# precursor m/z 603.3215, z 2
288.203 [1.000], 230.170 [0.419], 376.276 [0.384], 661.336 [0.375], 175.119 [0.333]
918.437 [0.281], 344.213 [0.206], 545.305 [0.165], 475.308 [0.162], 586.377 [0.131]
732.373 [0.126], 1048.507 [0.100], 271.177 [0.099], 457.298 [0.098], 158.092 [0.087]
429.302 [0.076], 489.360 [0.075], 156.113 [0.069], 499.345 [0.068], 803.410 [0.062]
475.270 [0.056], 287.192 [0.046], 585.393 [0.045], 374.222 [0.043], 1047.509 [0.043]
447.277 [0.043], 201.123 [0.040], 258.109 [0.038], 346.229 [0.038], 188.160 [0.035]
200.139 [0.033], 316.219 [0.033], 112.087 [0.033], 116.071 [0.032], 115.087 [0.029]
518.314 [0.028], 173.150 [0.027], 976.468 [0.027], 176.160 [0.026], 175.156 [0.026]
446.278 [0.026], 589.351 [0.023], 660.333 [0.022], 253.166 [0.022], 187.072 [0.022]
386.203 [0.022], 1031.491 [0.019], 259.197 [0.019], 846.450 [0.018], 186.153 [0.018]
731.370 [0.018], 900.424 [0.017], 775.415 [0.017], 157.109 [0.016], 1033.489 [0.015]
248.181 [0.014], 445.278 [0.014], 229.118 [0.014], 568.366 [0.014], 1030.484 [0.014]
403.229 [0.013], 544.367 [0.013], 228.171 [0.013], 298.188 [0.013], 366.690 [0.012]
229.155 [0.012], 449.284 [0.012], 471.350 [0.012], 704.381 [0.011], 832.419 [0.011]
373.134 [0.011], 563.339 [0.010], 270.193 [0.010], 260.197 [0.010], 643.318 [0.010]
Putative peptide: [+229.1629]-GSTADAADLR - 0.99
Mods: a TMT 6/10/11-plex tag on the N-terminus; Calculated mass: 1204.6251 Da; Bonds covered: 9 of 9; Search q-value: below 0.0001; Observed mass: 1204.628 Da
Annotated peaks:
- 175.119: y1
- 288.203: y2
- 403.229: y3
- 545.305: y5
- 660.333: y6
- 731.370: y7
- 832.419: y8
- 287.192: b1
- 374.222: b2
- 475.270: b3
- 661.336: b5
- 732.373: b6
- 803.410: b7
- 918.437: b8
- 157.109: y1-H2O
- 158.092: y1-NH3
- 270.193: y2-H2O
- 271.177: y2-NH3
- 386.203: y3-NH3
- 900.424: b8-H2O
- 259.197: a1
- 346.229: a2
- 447.277: a3
- 704.381: a6
- 775.415: a7
- 187.072: internal-AD
- 201.123: internal-DL-CO
- 229.118: internal-DL
- 258.109: internal-ADA
- 373.134: internal-DAAD
- 112.087: R-NH3 immonium
- 230.170: whole tag

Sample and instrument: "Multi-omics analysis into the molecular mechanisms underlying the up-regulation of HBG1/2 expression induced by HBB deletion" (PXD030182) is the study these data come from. Biological source: Homo sapiens. Conditions of this sample: strain: HUDEP2; material: cells; mixed conditions: wild type and HBB knockout. Digested with trypsin. Instrument: LTQ Orbitrap; fragmentation: HCD.